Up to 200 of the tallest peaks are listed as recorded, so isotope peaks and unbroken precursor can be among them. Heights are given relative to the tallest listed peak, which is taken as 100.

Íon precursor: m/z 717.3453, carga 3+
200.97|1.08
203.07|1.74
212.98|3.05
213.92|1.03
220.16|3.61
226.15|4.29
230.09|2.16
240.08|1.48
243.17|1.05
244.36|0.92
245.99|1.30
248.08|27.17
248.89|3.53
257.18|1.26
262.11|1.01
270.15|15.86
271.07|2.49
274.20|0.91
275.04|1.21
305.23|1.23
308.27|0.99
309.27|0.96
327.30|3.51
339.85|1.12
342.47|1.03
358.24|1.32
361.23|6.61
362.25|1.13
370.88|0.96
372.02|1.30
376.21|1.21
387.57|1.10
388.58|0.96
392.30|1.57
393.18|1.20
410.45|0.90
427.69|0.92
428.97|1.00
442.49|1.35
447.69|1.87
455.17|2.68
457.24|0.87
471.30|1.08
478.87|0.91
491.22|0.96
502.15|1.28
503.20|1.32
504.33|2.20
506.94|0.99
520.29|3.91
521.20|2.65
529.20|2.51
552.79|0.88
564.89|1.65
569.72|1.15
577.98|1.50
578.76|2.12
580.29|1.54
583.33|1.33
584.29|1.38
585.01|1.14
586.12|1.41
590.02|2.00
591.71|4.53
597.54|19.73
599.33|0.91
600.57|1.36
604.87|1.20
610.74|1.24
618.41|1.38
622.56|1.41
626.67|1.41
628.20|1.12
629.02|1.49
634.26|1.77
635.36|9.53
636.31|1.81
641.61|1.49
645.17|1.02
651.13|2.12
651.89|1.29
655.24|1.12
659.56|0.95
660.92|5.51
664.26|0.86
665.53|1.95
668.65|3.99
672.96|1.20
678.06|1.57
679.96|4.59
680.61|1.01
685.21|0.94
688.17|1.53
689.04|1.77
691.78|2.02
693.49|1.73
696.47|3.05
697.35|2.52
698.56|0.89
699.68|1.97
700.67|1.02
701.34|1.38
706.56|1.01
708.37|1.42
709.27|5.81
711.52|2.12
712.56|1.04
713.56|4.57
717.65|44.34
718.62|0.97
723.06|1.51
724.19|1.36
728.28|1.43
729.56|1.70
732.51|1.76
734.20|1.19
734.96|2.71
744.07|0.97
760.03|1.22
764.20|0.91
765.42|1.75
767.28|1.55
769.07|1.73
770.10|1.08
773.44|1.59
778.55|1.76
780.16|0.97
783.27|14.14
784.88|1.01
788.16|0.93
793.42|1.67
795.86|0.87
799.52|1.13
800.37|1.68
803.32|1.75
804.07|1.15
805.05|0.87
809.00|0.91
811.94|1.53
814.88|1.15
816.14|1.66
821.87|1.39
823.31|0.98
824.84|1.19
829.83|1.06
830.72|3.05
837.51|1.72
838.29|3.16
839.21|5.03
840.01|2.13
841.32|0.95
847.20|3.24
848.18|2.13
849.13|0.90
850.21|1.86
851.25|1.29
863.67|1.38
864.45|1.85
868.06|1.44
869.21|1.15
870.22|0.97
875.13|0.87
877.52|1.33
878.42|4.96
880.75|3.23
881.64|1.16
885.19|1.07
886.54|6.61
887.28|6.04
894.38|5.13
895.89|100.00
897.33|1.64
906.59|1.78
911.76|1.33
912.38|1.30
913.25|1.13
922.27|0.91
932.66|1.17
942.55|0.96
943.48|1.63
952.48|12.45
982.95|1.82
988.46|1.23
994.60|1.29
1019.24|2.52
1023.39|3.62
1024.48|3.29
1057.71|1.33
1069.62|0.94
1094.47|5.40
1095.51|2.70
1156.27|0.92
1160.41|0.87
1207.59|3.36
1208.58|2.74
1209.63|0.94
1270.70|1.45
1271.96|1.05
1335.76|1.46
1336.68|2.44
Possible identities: {"SC[+57.0215]LPQTQKLAEC[+57.0215]VDQSSAK": "99%"}
Modified residues: carbamidomethylation on C2 and carbamidomethylation on C12
Elemental formula: C87H148N26O33S2
Monoisotopic mass: 2149.0144 Da
Precursor error: -0.1 ppm
Source protein: NADH dehydrogenase [ubiquinone] 1 alpha subcomplex subunit 8 (ndua-8, Q9BL03)
Position in protein: 80-98
Taxon: Caenorhabditis elegans
Neutral mass: 2149.014 Da
Labelled peaks: a_2+ = 220.16, b_2-H2O+ = 230.09, b_2+ = 248.08, b_3+ = 361.23, b_3+ 13C = 362.25, y_5+ = 520.29, y_16+++ = 597.54, y_6+ = 635.36, y_6+ 13C = 636.31, y_14++ = 783.27, y_8+ = 894.38, y_16++ = 895.89, y_17++ = 952.48, y_9+ = 1023.39, y_10+ = 1094.47, y_10+ 13C = 1095.51, y_11+ = 1207.59, y_11+ 13C = 1208.58

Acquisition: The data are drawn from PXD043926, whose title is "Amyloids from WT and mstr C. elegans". Biological source: Caenorhabditis elegans. The sample: strain: N2; genotype: wild type; material: whole worms; time: young adult; extract: amyloid enrichment (water-recovered, NaCl-precipitated insoluble fraction). Enzyme: trypsin. Fragmentation was carried out by HCD, with Orbitrap Fusion Lumos as the instrument. MS2 resolution: low (0.5 m/z tolerance).